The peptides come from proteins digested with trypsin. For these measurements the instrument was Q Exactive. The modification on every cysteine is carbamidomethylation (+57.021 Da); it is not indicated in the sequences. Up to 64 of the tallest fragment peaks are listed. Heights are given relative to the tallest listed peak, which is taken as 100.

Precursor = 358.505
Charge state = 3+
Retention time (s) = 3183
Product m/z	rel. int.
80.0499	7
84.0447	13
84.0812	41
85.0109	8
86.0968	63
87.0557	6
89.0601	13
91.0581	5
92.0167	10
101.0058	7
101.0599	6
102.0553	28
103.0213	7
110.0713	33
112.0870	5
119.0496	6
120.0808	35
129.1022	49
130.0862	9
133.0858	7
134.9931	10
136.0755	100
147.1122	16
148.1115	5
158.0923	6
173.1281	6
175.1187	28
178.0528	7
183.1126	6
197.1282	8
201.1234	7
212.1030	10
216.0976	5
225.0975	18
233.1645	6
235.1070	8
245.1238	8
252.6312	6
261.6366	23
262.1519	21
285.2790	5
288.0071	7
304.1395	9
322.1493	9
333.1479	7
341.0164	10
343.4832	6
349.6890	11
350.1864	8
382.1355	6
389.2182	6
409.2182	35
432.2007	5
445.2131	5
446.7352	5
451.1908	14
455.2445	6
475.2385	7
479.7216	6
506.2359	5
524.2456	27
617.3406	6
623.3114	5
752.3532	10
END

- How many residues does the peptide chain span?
  9 residues.

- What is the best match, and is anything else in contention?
    PSHEVDFSR (confidence 0.99)

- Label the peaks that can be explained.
  Imm-E-H2O = 84.0447, Imm-E = 102.0553, Imm-H = 110.0713, Imm-R-NH3 = 112.0870, Imm-F = 120.0808, y1-NH3 = 158.0923, y1 = 175.1187, y2-NH3 = 245.1238, y2 = 262.1519, b3-H2O = 304.1395, b3 = 322.1493, b6^2 = 333.1479, y3 = 409.2182, y7^2 = 445.2131, b4 = 451.1908, y8-H2O^2 = 479.7216, y4-H2O = 506.2359, y4 = 524.2456, y5 = 623.3114, y6 = 752.3532

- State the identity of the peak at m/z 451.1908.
  Ion: b4. m/z: 451.1908. Corresponds to the first 4 residues (PSHE), charge 1+.